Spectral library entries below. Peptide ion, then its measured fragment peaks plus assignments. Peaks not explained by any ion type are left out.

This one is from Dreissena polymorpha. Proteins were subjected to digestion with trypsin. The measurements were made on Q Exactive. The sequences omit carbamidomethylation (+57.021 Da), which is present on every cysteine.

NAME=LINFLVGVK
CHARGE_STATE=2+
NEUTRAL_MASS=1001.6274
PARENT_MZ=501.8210
mz,intensity,label
72.081,4,immonium V
84.081,3,immonium K-NH3
86.097,100,immonium L/I
120.081,6,immonium F
129.102,6,y1-H2O+
130.086,1,y1-NH3+
147.113,8,y1+
199.181,59,a2+
227.175,9,b2+
228.135,1,internal IN
234.124,4,internal NF-CO
246.181,3,y2+
261.159,1,internal FL
262.118,10,internal NF
303.203,14,y3+
341.217,2,b3+
375.203,15,internal INF
402.271,12,y4+
474.270,3,internal NFLV
515.356,6,y5+
662.424,8,y6+
759.434,3,y7-NH3+
776.467,34,y7+
889.546,4,y8+
END
Confidence: 0.99